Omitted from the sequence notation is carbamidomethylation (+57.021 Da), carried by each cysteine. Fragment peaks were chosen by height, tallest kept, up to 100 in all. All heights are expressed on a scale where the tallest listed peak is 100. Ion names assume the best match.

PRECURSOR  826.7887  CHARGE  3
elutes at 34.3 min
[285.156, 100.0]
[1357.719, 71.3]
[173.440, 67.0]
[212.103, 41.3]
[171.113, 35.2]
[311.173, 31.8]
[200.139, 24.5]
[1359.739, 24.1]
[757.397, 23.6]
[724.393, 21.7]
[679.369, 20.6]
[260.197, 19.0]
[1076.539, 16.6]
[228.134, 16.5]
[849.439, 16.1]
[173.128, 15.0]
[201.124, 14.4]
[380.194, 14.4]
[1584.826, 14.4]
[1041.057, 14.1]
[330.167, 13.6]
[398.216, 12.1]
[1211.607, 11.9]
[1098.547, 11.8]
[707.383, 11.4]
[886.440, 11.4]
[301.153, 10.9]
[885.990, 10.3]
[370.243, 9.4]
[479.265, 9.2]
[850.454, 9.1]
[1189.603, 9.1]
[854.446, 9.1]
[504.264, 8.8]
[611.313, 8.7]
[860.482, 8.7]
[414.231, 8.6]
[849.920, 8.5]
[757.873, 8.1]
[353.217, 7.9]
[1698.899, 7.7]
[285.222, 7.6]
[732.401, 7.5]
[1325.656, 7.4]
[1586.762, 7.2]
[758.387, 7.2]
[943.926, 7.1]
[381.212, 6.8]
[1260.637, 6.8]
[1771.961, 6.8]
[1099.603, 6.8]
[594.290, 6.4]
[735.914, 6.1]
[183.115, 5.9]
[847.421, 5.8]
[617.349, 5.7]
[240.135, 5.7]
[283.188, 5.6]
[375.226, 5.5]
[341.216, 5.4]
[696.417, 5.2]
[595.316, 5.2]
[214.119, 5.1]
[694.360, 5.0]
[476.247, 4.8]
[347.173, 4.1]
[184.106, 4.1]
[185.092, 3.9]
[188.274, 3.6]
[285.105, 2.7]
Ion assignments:
* 260.197 = y2 +LK
* 375.226 = y3 +D
* 504.264 = y4 +E
* 617.349 = y5 +I
* 860.482 = y7 +KD
* 1076.539 = y9 +SE
* 595.316 = y10²⁺ +L
* 1357.719 = y12 +PA
* 679.369 = y12²⁺
* 735.914 = y13²⁺ +L
* 1584.826 = y14 +N
* 885.990 = y16²⁺ +SV
* 1041.057 = y19²⁺ +PNV
* 171.113 = b2 +GI
* 285.156 = b3 +N
* 381.212 = b4-NH3
* 301.153 = int. NVS
* 311.173 = int. PNV
* 330.167 = int. LSE
* 341.216 = int. INL
* 414.231 = int. SVNL
* 611.313 = int. PNVSVN
Likeliest peptide: GINLPNVSVNLPALSEKDIEDLK
Probability correct: 99%
Modifications: none
Calculated mass: 2477.3377 Da
Precursor error: +2.6 ppm
Explained intensity: 44%
Bond coverage: 14 of 22
Protein's organism: Fusobacterium nucleatum
Stretches of unproven order: G1-I2, P5-V7, S8-V9, P12-A13, S15-E16, K17-D18, L22-K23

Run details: The sample was sourced from Fusobacterium nucleatum subsp. nucleatum ATCC 23726. Recorded for this sample: strain: ATCC 23726. The sample was digested using trypsin. Spectra were recorded on Orbitrap Fusion using HCD fragmentation.